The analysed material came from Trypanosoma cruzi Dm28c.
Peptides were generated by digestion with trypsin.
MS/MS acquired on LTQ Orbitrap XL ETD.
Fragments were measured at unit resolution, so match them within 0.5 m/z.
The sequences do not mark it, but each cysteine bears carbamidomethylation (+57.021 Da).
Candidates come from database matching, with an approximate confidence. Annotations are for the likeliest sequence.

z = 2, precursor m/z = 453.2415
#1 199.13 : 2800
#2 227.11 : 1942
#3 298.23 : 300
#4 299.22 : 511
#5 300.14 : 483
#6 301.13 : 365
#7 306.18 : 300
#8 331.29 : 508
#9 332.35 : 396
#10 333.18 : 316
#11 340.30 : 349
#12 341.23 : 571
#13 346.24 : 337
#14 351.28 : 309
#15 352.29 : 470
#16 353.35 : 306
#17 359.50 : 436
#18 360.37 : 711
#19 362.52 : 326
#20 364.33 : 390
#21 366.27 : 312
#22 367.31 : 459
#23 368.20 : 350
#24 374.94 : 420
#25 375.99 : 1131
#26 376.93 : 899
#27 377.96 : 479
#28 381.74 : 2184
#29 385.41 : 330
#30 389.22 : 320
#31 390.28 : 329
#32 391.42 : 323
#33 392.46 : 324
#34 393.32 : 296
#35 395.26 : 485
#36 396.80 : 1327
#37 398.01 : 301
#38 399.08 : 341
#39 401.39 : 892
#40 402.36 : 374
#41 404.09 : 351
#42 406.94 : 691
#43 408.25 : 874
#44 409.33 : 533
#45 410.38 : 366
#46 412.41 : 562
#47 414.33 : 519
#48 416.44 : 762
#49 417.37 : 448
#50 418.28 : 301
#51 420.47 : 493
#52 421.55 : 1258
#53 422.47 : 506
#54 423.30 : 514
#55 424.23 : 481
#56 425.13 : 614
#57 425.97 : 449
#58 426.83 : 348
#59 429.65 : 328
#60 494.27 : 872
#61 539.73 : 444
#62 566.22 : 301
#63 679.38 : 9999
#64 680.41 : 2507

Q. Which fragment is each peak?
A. y_3 +M(+15.99)EK = 423.30 | y_4 +A = 494.27 | y_6 +GQ = 679.38 | y_7++ +I = 396.80 | b_2 +LI = 227.11 | b_4 +GQ = 412.41 | b_4-NH3 = 395.26 | a_2 = 199.13 | y_6 isotope = 680.41

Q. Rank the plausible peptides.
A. LIGQAM(+15.99)EK
Reliability: 90%

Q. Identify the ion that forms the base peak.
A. The ion y_6 accounts for m/z 679.38: the last 6 residues (GQAMEK), charge 1+.

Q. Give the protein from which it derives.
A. Chaperonin HSP60, mitochondrial (HSP60, Q95046), residues 168 to 175 (other genes whose proteins hold it: 16).

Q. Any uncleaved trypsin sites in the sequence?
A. Zero.

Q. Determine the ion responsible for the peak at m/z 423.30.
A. The peak at m/z 423.30 is the ion y_3, which here means the last 3 residues (MEK), charge 1+.